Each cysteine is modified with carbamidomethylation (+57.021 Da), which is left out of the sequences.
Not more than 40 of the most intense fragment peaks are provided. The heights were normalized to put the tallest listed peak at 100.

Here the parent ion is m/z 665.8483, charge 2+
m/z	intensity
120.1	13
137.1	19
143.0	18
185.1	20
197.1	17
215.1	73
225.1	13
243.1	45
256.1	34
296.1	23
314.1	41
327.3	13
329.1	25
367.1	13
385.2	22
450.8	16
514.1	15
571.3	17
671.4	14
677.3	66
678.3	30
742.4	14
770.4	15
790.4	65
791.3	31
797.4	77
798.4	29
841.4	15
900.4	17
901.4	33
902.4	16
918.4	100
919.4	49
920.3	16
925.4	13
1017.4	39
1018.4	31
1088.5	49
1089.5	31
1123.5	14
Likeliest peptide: ELAVQIYEEAR[+10.0083]
Probability correct: 99%
Modified residues: a heavy SILAC label on R11
Molecular formula: C52[13C]6H93N11[15N]4O20
Monoisotopic mass: 1329.6804 Da
Error: +1.2 ppm
Matched intensity: 73%
Neutral mass: 1329.682 Da
Residues the ladder does not order: E1-L2
Identified fragments: 918.4 y7+, 215.1 a2+, 677.3 y5+, 790.4 y6+, 919.4 y7+ M+1, 1088.5 y9+, 243.1 b2+, 314.1 b3+, 1017.4 y8+, 256.1 y2+, 901.4 y7-NH3+, 1018.4 y8+ M+1, 791.3 y6+ M+1, 1089.5 y9+ M+1, 678.3 y5+ M+1, 296.1 b3-H2O+, 385.2 y3+, 185.1 y1+, 900.4 y7-H2O+, 902.4 y7-NH3+ M+1, 450.8 y7-H2O++, 514.1 y4+, 367.1 y3-H2O+, 225.1 b2-H2O+

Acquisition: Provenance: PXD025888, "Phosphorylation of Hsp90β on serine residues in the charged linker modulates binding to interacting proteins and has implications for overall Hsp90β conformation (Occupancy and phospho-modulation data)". Species of origin: Homo sapiens. Data were collected on Orbitrap Fusion. MS2 resolution: low (0.5 m/z tolerance).